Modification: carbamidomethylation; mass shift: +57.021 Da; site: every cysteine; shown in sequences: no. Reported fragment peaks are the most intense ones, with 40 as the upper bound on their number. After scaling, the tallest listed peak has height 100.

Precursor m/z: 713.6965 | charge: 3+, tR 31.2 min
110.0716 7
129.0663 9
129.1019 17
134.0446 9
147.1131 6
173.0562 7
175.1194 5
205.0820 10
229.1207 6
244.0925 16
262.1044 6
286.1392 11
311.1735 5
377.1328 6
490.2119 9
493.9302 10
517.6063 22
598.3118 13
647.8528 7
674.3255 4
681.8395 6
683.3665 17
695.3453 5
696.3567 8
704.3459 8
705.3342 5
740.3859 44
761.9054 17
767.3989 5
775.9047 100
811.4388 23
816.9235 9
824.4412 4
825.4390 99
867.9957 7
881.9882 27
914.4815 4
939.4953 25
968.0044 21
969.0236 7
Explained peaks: 129.07 = int(GA), 134.04 = y1, 173.06 = int(DG), 205.08 = y2, 244.09 = y3-H2O, 262.10 = y3, 286.14 = int(DVA), 377.13 = y4, 490.21 = y5, 598.31 = b11^2+, 647.85 = b12^2+, 683.37 = b13^2+, 740.39 = b14^2+, 767.40 = b15-NH3^2+, 775.90 = b15^2+, 816.92 = b16-NH3^2+, 825.44 = b16^2+, 881.99 = b17^2+, 939.50 = b18^2+, 968.00 = b19^2+
Sequence: KPRPTRAEGSDVANAVLDGAD - confident, 99%
Formula: C88H147N29O33
Monoisotopic mass: 2138.0716 Da
Share of listed intensity explained: 72%
Cleavages seen: 10 of 20
Measured neutral mass: 2138.068 Da
Specificity: one end was not made by the enzyme
Stretches of unproven order: K1-D11

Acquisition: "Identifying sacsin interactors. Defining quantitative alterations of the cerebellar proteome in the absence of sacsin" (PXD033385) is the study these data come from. Species listed for the study: Homo sapiens and Mus musculus. Experimental condition: strain: C57BL/6; material: cerebellum; genotype: Sacs knockout; extract: whole tissue lysate (8 M urea); method: Orbitrap Exploris 480. The enzyme used for digestion was trypsin. Fragmentation was done with HCD.